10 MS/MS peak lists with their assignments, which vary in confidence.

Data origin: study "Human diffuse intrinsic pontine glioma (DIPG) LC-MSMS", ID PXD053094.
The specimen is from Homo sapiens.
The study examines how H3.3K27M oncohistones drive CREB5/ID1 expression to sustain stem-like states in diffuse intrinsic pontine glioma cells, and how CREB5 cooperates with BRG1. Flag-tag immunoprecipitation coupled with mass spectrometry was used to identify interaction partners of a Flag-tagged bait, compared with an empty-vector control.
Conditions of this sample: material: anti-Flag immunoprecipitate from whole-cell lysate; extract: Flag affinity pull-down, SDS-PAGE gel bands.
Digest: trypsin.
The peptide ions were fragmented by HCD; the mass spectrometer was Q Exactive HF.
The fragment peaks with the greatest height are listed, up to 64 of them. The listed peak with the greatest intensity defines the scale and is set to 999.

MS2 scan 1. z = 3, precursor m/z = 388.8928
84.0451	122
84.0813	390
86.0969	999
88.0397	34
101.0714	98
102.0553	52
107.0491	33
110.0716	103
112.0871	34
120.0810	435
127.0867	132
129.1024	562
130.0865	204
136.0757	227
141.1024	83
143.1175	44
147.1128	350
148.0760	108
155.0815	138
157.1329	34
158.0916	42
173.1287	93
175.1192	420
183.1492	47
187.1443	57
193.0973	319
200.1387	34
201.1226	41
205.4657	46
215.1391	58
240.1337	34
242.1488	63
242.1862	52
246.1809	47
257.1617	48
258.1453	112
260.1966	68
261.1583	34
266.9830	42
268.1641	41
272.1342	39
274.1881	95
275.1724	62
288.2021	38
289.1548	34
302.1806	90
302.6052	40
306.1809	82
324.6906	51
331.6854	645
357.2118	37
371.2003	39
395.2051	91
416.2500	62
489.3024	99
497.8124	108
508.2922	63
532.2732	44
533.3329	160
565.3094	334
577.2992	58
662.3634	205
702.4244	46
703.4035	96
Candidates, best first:
1) [Carbamidomethyl]-YLKDVTLQK (moderate)
Annotated peaks:
  84.0451 imm. Q-NH3
  84.0813 imm. K-NH3
  86.0969 imm. L/I
  88.0397 imm. D
  101.0714 imm. Q
  129.1024 y1-H2O
  130.0865 y1-NH3
  136.0757 imm. Y
  147.1128 y1
  193.0973 a1
  257.1617 y2-H2O
  258.1453 y2-NH3
  275.1724 y2
  289.1548 b4 2+
  306.1809 a2
  357.2118 internal LKD
  416.2500 y7 2+
  489.3024 y4
  577.2992 b4
  703.4035 y6

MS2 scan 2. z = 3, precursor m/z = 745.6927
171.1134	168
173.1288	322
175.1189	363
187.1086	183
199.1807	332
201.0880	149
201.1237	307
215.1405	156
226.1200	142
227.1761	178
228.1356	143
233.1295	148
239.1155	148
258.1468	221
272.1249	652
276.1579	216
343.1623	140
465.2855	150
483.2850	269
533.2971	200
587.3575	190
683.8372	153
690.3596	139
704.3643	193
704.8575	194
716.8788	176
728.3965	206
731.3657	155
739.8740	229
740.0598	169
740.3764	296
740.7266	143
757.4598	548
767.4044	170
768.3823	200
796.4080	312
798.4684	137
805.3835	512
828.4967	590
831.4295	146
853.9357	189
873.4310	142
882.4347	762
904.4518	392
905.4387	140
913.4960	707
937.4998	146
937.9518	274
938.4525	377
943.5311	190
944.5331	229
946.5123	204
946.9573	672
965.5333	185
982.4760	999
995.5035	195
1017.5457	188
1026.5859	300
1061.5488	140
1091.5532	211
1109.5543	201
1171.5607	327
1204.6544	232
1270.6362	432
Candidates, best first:
1) GDVAEGDLIEH[Carbamidomethyl]FSQFGTVEK (very low)
2) GDVAEGDLIE[Carbamidomethyl]HFSQFGTVEK (very low)
Positional isomers that this scan does not fully resolve.
Annotated peaks, assuming the first:
  258.1468 y2-H2O
  272.1249 b3
  276.1579 y2
  343.1623 b4
  533.2971 y5
  731.3657 y12-NH3 2+
  739.8740 y12 2+
  740.3764 y12 2+ M+1
  796.4080 y13 2+
  853.9357 y14 2+
  873.4310 y15-H2O 2+
  882.4347 y15 2+
  937.9518 y16-H2O 2+
  938.4525 y16-NH3 2+
  946.9573 y16 2+
  982.4760 y17 2+

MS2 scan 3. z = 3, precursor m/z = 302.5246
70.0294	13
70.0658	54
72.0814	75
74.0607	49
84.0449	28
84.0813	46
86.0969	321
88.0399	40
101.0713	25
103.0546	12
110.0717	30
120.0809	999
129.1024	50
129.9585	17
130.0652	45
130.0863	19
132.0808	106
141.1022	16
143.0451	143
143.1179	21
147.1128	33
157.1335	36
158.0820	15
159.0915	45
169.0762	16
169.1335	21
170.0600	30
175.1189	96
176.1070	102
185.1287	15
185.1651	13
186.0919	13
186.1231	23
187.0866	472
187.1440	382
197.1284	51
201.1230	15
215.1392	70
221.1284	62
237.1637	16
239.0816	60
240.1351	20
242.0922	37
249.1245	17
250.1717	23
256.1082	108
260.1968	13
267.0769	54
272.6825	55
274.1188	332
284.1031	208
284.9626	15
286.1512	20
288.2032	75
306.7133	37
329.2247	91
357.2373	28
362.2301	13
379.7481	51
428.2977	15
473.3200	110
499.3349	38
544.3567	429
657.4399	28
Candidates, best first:
1) FTLAK[Carbamidomethyl]IR (high)
Calculated monoisotopic mass: 904.5494 Da
Precursor error: +2.8 ppm
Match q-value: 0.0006
Protein match: Small ribosomal subunit protein uS4 (RPS9, P46781)
Species: Homo sapiens
Order taken from the database: none
Annotated peaks:
  74.0607 imm. T
  86.0969 imm. L/I
  120.0809 imm. F
  157.1335 internal LA-CO
  175.1189 y1
  185.1287 internal LA
  187.1440 internal TL-CO
  197.1284 internal TL-H2O
  215.1392 internal TL
  221.1284 a2
  237.1637 y3 2+
  249.1245 b2
  272.6825 y4 2+
  288.2032 y2
  329.2247 y5 2+
  379.7481 y6 2+
  473.3200 y3
  544.3567 y4
  657.4399 y5

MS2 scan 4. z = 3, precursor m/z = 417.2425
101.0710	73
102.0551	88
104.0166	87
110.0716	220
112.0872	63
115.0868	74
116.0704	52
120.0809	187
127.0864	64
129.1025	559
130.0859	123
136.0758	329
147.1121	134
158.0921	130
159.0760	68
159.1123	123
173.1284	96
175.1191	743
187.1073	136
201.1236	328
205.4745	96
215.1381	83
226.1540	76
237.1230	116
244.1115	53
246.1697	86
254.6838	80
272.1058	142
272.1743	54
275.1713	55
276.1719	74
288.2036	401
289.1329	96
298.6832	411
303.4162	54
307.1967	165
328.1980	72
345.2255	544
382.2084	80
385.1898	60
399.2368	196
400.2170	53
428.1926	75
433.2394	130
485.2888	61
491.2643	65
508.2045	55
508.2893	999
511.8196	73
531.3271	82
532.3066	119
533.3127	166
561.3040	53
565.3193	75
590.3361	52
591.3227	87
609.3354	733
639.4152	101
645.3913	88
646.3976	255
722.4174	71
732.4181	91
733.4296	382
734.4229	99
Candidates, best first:
1) KKPC[Propionamide]ITYGLR (moderate)
Annotated peaks:
  112.0872 imm. R-NH3
  129.1025 b2 2+
  136.0758 imm. Y
  158.0921 y1-NH3
  175.1191 y1
  215.1381 internal IT
  226.1540 internal KP
  244.1115 internal PC[Propionamide]-CO
  272.1058 internal PC[Propionamide]
  288.2036 y2
  328.1980 y3-NH3
  345.2255 y3
  385.1898 internal PC[Propionamide]I
  491.2643 y4-NH3
  508.2893 y4
  591.3227 y5-H2O
  609.3354 y5
  722.4174 y6

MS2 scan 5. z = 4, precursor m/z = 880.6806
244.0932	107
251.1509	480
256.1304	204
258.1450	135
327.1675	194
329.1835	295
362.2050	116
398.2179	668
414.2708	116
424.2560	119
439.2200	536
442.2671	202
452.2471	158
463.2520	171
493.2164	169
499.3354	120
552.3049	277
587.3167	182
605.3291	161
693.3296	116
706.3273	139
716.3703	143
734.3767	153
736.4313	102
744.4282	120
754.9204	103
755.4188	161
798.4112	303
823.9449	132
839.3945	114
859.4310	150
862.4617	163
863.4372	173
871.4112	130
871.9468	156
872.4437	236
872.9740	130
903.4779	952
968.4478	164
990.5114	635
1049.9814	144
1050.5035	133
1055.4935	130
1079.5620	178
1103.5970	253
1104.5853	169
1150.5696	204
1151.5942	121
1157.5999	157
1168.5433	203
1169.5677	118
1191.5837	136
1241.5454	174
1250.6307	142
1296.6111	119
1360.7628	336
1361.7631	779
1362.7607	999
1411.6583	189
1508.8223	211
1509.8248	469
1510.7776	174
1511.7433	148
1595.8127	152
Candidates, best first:
1) GISEDSHLESLQDVGQSAAPTFM[Oxidation]ISPE[Methyl]TVTGTGK (very low)
Annotated peaks:
  258.1450 b3
  327.1675 internal SAAP
  329.1835 internal SLQ
  362.2050 y4
  452.2471 y9 2+
  463.2520 y5
  493.2164 internal PTFM[Oxidation]
  552.3049 y11 2+
  693.3296 internal PTFM[Oxidation]IS
  706.3273 b13 2+
  798.4112 y15 2+
  839.3945 b8
  903.4779 y9
  968.4478 b9
  990.5114 y10
  1103.5970 y11
  1168.5433 b11
  1250.6307 y12
  1296.6111 b12
  1411.6583 b13
  1595.8127 y15

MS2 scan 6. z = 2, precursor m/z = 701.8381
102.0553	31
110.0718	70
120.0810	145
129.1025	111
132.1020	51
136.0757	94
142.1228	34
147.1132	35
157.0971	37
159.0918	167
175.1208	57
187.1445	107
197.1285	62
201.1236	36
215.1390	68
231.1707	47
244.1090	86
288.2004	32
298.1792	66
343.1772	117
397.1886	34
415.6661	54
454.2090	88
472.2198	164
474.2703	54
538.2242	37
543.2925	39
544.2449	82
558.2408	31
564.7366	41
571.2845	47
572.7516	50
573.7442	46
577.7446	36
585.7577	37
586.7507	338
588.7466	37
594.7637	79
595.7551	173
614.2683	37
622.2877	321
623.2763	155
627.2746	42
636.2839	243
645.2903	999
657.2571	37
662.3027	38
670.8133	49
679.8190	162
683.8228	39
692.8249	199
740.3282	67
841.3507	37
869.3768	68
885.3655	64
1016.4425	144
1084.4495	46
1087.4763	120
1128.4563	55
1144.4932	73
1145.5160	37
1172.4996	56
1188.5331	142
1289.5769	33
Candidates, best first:
1) LTTAFEEVWGVI with a potassium ion in place of a proton (+37.956 Da); the site is not settled (high)
Protein match: Ribosomal RNA small subunit methyltransferase NEP1 (EMG1, Q92979)
Species: Homo sapiens
Annotated peaks:
  102.0553 imm. E
  120.0810 imm. F
  132.1020 y1
  159.0918 imm. W
  187.1445 a2
  197.1285 b2-H2O
  215.1390 b2
  231.1707 y2
  298.1792 b3-H2O
  343.1772 internal VWG
  474.2703 y4
  692.8249 precursor-H2O 2+
  740.3282 y6
  869.3768 y7
  1016.4425 y8
  1087.4763 y9
  1172.4996 b10
  1188.5331 y10
  1289.5769 y11

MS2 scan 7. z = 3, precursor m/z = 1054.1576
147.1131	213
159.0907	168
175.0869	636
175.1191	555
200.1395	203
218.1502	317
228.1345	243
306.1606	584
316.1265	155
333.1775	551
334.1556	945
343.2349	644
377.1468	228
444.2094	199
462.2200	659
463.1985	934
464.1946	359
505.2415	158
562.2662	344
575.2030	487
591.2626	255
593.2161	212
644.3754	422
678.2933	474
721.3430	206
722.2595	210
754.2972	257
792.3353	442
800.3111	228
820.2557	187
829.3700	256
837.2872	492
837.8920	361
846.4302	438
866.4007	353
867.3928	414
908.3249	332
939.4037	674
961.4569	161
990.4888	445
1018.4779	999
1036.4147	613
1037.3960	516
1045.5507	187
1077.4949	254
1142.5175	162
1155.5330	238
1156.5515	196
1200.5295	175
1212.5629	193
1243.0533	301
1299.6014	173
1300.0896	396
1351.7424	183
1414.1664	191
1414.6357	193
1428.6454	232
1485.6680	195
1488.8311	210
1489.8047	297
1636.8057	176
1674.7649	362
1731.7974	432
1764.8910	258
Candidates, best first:
1) WEEAGPPSALSSSAPGQGPEADGQWASADFR selected as M+2 (very low)
2) SPISC[Carbamidomethyl]PPLNETEC[Carbamidomethyl]AKVGGSVVPSLEGC[Carbamidomethyl]C[Carbamidomethyl]R (very low)
Different peptides fit this precursor.
Annotated peaks, assuming the first:
  159.0907 imm. W
  175.1191 y1
  316.1265 b2
  1212.5629 b12
  1299.6014 b13

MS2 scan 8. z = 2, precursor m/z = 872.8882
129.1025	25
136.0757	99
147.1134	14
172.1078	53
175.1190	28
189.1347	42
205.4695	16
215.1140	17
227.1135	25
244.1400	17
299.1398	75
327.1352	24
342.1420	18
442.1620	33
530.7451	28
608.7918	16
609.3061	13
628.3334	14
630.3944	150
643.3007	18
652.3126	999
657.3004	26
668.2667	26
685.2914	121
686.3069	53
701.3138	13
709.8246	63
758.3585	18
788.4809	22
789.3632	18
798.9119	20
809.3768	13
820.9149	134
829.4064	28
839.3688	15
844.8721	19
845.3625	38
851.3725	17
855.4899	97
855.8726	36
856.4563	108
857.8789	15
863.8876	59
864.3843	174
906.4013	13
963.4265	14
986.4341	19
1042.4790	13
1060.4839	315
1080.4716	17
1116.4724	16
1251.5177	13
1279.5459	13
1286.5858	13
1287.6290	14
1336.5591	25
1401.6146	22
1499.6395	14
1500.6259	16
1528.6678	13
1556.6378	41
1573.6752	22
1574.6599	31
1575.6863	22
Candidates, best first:
1) YYDSRPGGYGYGYGR[Methyl] (high)
Calculated monoisotopic mass: 1743.7641 Da
Precursor error: -1.3 ppm
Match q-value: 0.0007
Protein match: RNA-binding protein 3 (RBM3, P98179)
Species: Homo sapiens
Order taken from the database: G8-G10
Annotated peaks:
  136.0757 imm. Y
  172.1078 y1-NH3
  189.1347 y1
  244.1400 internal SR
  299.1398 a2
  327.1352 b2
  442.1620 b3
  530.7451 y10 2+
  608.7918 y11 2+
  643.3007 y12-H2O 2+
  652.3126 y12 2+
  657.3004 a5
  668.2667 b5-NH3
  685.2914 b5
  701.3138 y13-NH3 2+
  709.8246 y13 2+
  839.3688 b7
  863.8876 precursor-H2O 2+
  864.3843 precursor-NH3 2+
  906.4013 y8
  963.4265 y9
  1060.4839 y10
  1116.4724 b10
  1279.5459 b11
  1286.5858 y12-NH3
  1336.5591 b12
  1401.6146 y13-NH3
  1499.6395 b13
  1556.6378 b14

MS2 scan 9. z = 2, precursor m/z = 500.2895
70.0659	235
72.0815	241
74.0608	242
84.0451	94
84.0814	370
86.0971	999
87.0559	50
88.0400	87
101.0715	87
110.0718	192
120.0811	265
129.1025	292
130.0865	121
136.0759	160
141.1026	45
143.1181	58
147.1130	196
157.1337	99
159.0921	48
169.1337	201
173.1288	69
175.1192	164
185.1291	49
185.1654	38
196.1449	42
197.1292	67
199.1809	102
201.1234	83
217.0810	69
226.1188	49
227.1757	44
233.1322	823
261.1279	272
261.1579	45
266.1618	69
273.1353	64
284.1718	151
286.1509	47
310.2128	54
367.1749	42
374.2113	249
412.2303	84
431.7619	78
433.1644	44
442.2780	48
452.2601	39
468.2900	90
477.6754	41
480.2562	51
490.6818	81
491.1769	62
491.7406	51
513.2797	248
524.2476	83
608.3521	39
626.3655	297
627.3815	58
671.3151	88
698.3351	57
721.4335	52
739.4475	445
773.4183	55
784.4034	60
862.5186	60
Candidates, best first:
1) M[Oxidation]ILITGAHK (very high)
Calculated monoisotopic mass: 998.5583 Da
Precursor error: +6.2 ppm
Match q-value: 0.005
Order taken from the database: M1-I2, G6-A7
Annotated peaks:
  74.0608 imm. T
  84.0814 imm. K-NH3
  86.0971 imm. L/I
  110.0718 imm. H
  129.1025 y1-H2O
  130.0865 y1-NH3
  147.1130 y1
  197.1292 b2-CH4SO
  199.1809 internal IL-CO
  227.1757 internal IL
  233.1322 a2
  261.1279 b2
  266.1618 y2-H2O
  284.1718 y2
  310.2128 b3-CH4SO
  367.1749 internal TGAH
  374.2113 b3
  412.2303 y4
  468.2900 precursor-CH4SO 2+
  513.2797 y5
  608.3521 y6-H2O
  626.3655 y6
  721.4335 y7-H2O
  739.4475 y7

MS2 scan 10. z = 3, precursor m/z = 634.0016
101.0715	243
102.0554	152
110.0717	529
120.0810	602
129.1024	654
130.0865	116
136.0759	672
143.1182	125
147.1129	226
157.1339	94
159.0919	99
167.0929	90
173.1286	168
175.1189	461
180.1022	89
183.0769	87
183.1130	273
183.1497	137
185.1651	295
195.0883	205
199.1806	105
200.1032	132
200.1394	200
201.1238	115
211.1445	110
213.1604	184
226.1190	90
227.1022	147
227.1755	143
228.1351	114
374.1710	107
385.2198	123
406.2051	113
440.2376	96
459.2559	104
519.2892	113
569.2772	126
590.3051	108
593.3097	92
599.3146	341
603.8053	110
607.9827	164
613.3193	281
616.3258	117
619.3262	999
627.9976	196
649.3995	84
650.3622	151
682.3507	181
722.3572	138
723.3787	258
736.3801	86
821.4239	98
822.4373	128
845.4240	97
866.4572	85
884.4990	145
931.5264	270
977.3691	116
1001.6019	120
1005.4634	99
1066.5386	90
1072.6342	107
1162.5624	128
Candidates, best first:
1) QVVQGLLSETYLEAH[Carbamidomethyl]R (moderate)
Annotated peaks:
  101.0715 a1
  102.0554 imm. E
  110.0717 imm. H
  136.0759 imm. Y
  175.1189 y1
  200.1394 a2
  228.1351 b2
  440.2376 y3
  569.2772 y4
  627.9976 precursor-H2O 3+
  682.3507 y5
  723.3787 y12 2+
  845.4240 y6
  1162.5624 y9